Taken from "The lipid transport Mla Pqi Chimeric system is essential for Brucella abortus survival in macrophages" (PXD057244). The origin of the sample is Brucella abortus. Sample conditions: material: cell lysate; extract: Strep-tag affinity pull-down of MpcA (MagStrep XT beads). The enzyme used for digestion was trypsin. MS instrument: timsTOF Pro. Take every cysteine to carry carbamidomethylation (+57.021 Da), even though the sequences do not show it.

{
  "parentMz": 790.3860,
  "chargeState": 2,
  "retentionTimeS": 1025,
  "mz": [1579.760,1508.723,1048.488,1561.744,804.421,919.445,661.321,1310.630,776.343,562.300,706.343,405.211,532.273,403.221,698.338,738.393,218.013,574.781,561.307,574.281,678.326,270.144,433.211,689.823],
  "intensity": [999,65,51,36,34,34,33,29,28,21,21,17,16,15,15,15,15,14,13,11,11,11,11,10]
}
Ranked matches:
#1 APTYVEDKN(+0.98)SGELR [0.95]
PTMs: deamidation on N9
Chemical formula: C67H106N18O26
Calculated monoisotopic mass: 1578.7526 Da
Intensity explained: 91%
From protein: Large ribosomal subunit protein bL32 (rpmF, Q57BA8)
Protein's organism: Brucella abortus
Measured neutral mass: 1578.757 Da
Labelled peaks: prec (1579.760), y13 (1508.723), y9 (1048.488), y7 (804.421), y8 (919.445), b6 (661.321), y11 (1310.630), b7 (776.343), y12++ (706.343), a4 (405.211), b5 (532.273), y10++ isotope (574.781), y5 (561.307), y10++ (574.281), b3 (270.144), b4 (433.211)